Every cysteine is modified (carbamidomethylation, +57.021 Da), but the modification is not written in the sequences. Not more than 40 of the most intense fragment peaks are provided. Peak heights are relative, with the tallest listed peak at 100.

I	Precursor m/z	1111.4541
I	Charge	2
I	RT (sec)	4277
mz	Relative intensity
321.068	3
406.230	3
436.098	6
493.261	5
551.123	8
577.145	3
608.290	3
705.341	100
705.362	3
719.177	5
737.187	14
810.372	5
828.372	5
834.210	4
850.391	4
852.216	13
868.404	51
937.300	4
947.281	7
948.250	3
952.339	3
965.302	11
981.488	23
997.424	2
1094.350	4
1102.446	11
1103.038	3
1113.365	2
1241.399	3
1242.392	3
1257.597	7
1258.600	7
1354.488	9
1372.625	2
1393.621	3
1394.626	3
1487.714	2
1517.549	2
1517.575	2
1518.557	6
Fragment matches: 321.068 (b2), 406.230 (y4), 436.098 (b3), 493.261 (y5), 551.123 (b4), 608.290 (y6), 705.341 (y7), 719.177 (b6-H2O), 737.187 (b6), 834.210 (b7-H2O), 850.391 (y8-H2O), 852.216 (b7), 868.404 (y8), 937.300 (a8), 947.281 (b8-H2O), 965.302 (b8), 981.488 (y9), 1094.350 (b9-H2O), 1102.446 (precursor-H2O^2+), 1241.399 (b10), 1242.392 (b10 M+1), 1257.597 (y11), 1258.600 (y11 M+1), 1354.488 (b11), 1517.549 (b12)
Call: CCDDGEDLFEIYPDSSTAK (confidence 99%)
Mods: only the fixed ones; Molecular formula: C92H136N22O38S2; Calculated mass: 2220.8827 Da; Precursor error: +4.9 ppm; Cleavages seen: 12 of 18; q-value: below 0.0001; Neutral mass: 2220.894 Da; Stretches of unproven order: G5-E6, F9-E10, S16-K19

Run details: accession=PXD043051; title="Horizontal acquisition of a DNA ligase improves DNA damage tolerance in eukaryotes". Derived from Adineta vaga. Conditions of this sample: material: whole animal soluble protein extract. Protease for the digest: trypsin. What were the spectra measured on? timsTOF Pro.